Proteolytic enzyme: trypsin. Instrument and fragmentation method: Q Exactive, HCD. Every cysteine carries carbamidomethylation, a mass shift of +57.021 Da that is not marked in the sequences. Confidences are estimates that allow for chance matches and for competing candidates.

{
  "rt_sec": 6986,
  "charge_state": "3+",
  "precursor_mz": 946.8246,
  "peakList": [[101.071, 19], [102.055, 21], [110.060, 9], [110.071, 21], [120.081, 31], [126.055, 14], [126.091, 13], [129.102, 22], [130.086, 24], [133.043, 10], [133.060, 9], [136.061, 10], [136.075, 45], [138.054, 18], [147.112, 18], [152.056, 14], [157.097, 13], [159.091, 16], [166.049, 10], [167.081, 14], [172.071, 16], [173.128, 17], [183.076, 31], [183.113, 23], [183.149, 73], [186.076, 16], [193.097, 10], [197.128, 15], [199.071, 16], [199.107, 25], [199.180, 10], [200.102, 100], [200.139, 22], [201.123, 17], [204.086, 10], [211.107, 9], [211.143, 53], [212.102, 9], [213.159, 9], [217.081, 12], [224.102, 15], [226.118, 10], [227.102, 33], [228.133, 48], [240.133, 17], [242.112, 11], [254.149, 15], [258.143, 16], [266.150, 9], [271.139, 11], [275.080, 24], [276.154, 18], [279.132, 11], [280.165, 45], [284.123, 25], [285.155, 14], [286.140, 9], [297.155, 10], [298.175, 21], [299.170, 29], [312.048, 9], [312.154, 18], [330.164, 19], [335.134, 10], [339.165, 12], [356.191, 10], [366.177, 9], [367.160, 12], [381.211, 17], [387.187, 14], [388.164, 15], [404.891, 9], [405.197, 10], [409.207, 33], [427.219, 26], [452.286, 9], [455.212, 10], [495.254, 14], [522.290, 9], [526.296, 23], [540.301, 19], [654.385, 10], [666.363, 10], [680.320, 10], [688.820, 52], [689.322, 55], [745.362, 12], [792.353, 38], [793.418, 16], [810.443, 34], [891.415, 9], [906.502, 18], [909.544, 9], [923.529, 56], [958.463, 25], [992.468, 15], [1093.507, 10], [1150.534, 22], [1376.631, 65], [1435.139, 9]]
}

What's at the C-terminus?
That is lysine (K).

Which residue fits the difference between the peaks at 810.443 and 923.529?
The gap comes to 113.086. The residue that fits is leucine or isoleucine (L/I), residue mass 113.084.

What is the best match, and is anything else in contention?
#1 AQVQVGNILPLSELPEGTTVCNLEEK, probability 99%

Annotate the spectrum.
[(101.071, "imm. Q"), (102.055, "imm. E"), (129.102, "y1-H2O"), (130.086, "y1-NH3"), (133.043, "imm. C(cam)"), (147.112, "y1"), (183.076, "b2-NH3"), (200.102, "b2"), (258.143, "y2-H2O"), (271.139, "int(VGN)"), (276.154, "y2"), (280.165, "int(PLS-H2O)"), (284.123, "int(PEG)"), (285.155, "int(QVG)"), (298.175, "int(PLS)"), (299.170, "b3"), (312.154, "int(LSE-H2O)"), (330.164, "int(LSE)"), (356.191, "int(QVQ)"), (387.187, "y3-H2O"), (388.164, "int(CNL)"), (405.197, "y3"), (427.219, "int(PLSE)"), (526.296, "b5"), (540.301, "int(PLSEL)"), (688.820, "y12(2+)"), (689.322, "y12(2+) 13C"), (745.362, "y13(2+)"), (792.353, "y6"), (793.418, "b8-NH3"), (810.443, "b8"), (891.415, "y7"), (906.502, "b9-NH3"), (923.529, "b9"), (958.463, "y17(2+)"), (992.468, "y8"), (1093.507, "y9"), (1150.534, "y10"), (1376.631, "y12")]

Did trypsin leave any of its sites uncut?
Count: 0.

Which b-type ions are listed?
b2, b3, b5, b8 and b9.